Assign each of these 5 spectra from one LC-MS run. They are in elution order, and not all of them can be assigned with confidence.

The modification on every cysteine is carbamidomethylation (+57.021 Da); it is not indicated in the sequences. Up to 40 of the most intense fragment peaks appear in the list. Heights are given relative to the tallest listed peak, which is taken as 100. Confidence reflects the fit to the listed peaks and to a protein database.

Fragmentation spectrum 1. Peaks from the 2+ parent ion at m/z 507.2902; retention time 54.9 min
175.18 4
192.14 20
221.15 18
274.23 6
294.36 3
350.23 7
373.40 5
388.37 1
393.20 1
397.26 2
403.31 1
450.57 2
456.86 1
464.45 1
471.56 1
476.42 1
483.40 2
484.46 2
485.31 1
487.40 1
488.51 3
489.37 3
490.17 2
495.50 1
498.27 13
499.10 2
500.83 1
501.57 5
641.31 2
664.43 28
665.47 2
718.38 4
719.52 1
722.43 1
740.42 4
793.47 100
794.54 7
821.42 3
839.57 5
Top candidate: not identified
Measured neutral mass: 1012.566 Da

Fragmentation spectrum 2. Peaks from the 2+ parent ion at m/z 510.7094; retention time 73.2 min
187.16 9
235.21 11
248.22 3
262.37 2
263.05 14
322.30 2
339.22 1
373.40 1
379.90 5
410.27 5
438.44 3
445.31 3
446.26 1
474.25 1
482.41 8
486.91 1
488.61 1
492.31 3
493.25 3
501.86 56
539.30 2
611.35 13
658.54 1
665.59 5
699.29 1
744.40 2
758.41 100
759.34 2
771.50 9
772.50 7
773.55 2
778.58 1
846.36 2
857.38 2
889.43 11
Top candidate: MMFECFR
Confidence: very high
Theoretical neutral mass: 1019.4027 Da; Error: +1.5 ppm; Share of listed intensity explained: 80%; Backbone bonds with an ion: 6 of 6; Measured neutral mass: 1019.404 Da
Marked peaks:
187.16 9 ?
235.21 11 a2
248.22 3 ?
262.37 2 ?
263.05 14 b2
322.30 2 y2
339.22 1 ?
373.40 1 ?
379.90 5 y5++
410.27 5 b3
438.44 3 ?
445.31 3 y6++
446.26 1 ?
474.25 1 ?
482.41 8 y3
486.91 1 ?
488.61 1 ?
492.31 3 ?
493.25 3 ?
501.86 56 precursor-H2O++
539.30 2 b4
611.35 13 y4
658.54 1 ?
665.59 5 ?
699.29 1 b5
744.40 2 ?
758.41 100 y5
759.34 2 y5 iso1
771.50 9 ?
772.50 7 ?
773.55 2 ?
778.58 1 ?
846.36 2 b6
857.38 2 ?
889.43 11 y6

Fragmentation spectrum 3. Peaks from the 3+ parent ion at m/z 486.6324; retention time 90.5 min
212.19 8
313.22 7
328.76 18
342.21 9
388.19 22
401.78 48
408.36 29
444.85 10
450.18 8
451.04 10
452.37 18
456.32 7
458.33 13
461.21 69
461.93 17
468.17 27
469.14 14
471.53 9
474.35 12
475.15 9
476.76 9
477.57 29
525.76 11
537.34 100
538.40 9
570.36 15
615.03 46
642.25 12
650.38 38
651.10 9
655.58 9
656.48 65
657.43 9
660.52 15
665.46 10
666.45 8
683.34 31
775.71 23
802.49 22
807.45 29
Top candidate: no reliable match
Measured neutral mass: 1456.875 Da

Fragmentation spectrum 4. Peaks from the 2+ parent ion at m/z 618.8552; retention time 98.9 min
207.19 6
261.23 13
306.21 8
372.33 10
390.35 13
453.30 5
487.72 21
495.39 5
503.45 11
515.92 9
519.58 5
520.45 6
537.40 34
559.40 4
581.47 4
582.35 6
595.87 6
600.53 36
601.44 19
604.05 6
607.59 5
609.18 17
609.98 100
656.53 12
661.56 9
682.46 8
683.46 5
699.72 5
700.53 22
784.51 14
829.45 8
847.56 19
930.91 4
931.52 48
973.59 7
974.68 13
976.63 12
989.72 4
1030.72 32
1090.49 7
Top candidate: unknown
Measured neutral mass: 1235.696 Da

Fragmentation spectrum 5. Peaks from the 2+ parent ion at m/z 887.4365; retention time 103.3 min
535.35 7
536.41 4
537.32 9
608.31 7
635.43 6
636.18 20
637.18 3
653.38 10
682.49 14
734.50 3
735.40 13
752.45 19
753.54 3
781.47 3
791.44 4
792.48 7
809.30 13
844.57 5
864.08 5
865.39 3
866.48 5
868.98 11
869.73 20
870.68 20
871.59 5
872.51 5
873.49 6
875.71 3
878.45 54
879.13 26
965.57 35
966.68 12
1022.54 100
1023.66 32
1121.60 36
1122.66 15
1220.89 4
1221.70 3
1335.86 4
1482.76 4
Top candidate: QYFDVVGPSVFSCLR
Confidence: very high
Theoretical neutral mass: 1772.8556 Da; Error: +1.6 ppm; Share of listed intensity explained: 70%; Backbone bonds with an ion: 8 of 14; Source protein: eIF-2-alpha kinase activator GCN1 (GCN1, P33892); Residues: 2551-2565; Measured neutral mass: 1772.858 Da
Marked peaks:
535.35 7 y4
536.41 4 ?
537.32 9 b4-NH3
608.31 7 ?
635.43 6 b5-H2O
636.18 20 ?
637.18 3 ?
653.38 10 b5
682.49 14 y5
734.50 3 b6-H2O
735.40 13 b6-NH3
752.45 19 b6
753.54 3 b6 iso1
781.47 3 y6
791.44 4 b7-H2O
792.48 7 b7-NH3
809.30 13 ?
844.57 5 ?
864.08 5 ?
865.39 3 ?
866.48 5 ?
868.98 11 ?
869.73 20 ?
870.68 20 ?
871.59 5 ?
872.51 5 ?
873.49 6 ?
875.71 3 ?
878.45 54 precursor-H2O++
879.13 26 ?
965.57 35 y8
966.68 12 y8 iso1
1022.54 100 y9
1023.66 32 y9 iso1
1121.60 36 y10
1122.66 15 y10 iso1
1220.89 4 ?
1221.70 3 ?
1335.86 4 y12
1482.76 4 y13

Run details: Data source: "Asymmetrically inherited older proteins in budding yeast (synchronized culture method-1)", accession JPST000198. This one is from Saccharomyces cerevisiae. Sample details: material: mother cells; treatment: alpha-factor synchronization; time: one cell cycle after G1 release; fraction: fraction 10. The peptides come from proteins digested with trypsin. Run on LTQ Orbitrap. The fragment scans are low resolution (about ±0.5 m/z).